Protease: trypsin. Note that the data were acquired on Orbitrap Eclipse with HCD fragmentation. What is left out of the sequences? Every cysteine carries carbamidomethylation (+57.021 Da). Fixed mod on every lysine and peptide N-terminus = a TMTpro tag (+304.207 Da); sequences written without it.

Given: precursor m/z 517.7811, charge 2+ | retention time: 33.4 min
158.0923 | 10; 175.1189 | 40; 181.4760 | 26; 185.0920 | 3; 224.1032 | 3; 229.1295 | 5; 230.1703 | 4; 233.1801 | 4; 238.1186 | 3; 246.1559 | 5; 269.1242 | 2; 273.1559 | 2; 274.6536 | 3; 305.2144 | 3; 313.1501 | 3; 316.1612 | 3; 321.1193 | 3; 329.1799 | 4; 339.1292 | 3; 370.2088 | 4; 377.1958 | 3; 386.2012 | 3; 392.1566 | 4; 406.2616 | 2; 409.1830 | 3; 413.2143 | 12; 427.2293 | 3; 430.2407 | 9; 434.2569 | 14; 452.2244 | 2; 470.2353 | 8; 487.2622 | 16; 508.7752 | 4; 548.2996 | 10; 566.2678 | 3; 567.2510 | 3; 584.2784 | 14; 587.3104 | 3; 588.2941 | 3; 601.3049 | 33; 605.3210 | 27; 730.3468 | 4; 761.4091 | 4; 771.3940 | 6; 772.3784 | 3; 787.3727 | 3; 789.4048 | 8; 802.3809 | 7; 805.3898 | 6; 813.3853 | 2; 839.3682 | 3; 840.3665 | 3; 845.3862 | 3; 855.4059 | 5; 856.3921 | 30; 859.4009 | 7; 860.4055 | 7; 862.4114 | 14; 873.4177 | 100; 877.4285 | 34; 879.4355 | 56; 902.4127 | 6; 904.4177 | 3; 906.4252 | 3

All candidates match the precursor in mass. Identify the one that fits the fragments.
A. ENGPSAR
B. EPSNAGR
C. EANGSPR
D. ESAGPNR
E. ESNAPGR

It's A: ENGPSAR.

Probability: 0.99
Interpreted peaks: y(1) (175.1189) | y(6) (601.3049) | b(3) (605.3210) | y(5) (487.2622) | b(1) (434.2569) | y(6)-NH3 (584.2784) | y(4)-NH3 (413.2143) | y(1)-NH3 (158.0923) | b(2) (548.2996) | y(4) (430.2407) | y(5)-NH3 (470.2353) | b(5) (789.4048) | b(5)-H2O (771.3940) | y(2) (246.1559) | y(2)-NH3 (229.1295) | a(5) (761.4091) | prec-H2O^2+ (508.7752) | whole tag (305.2144) | b(3)-NH3 (588.2941) | int(GPSA) (313.1501) | b(5)-NH3 (772.3784) | b(3)-H2O (587.3104) | y(3)-NH3 (316.1612) | a(1) (406.2616) | int(NGP) (269.1242)